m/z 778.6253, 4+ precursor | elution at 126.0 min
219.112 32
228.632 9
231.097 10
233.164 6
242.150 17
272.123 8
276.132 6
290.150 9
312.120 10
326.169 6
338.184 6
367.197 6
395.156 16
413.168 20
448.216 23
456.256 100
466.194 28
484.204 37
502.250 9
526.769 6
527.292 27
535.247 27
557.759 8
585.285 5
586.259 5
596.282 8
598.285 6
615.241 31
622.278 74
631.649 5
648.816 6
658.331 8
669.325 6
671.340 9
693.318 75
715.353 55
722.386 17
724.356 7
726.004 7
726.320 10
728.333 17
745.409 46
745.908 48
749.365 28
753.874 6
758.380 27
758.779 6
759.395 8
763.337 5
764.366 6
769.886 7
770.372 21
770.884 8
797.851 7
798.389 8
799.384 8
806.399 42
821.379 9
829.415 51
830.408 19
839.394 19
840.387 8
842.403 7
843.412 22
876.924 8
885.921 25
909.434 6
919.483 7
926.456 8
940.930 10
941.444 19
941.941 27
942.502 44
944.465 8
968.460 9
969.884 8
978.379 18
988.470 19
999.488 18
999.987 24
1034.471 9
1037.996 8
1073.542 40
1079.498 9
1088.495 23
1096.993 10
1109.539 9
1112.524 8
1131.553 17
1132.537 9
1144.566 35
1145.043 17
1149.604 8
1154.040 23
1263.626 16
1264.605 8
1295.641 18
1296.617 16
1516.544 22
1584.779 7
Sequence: ESHKDEIFQVQWSPHNETILASSGTDR [very high]
Modified residues: none; Elemental formula: C134H203N39O47; Theoretical neutral mass: 3110.4694 Da; Error: +0.9 ppm; Explained intensity: 33%; Bond coverage: 13 of 26; Protein: Histone-binding protein RBBP4 (RBBP4, Q09028); Position in protein: 314-340; Residues the ladder does not order: E1-I7, F8-Q9, V10-Q11, P14-H15, N16-T18, G24-T25, D26-R27
Fragment ions: y2 290.15, y4 448.22, y10-17^2+ 502.25, y5 535.25, b9^2+ 557.76, b10-18^2+ 598.29, y6 622.28, y7 693.32, y14^2+ 749.37, y20^3+ 758.38, b12^2+ 764.37, y8 806.40, b7-18 821.38, b7 839.39, y16-18^2+ 876.92, y16^2+ 885.92, y9 919.48, y17-18^2+ 940.93, b25^3+ 941.44, b8-18 968.46, y18^2+ 999.49, y18^2+ isotope 999.99, b18-17^2+ 1088.50, b18^2+ 1096.99, y11-18 1131.55, y11-17 1132.54, b19-17^2+ 1145.04, y12 1263.63, y15 1584.78

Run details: The sample under study is from Homo sapiens. The sample: material: peripheral blood mononuclear cell nuclear extract; treatment: none (nuclear proteome); extract: nuclear extract, FASP digest; method: label-free, SAX fractionation; fraction: SAX pH 4. These are HCD spectra.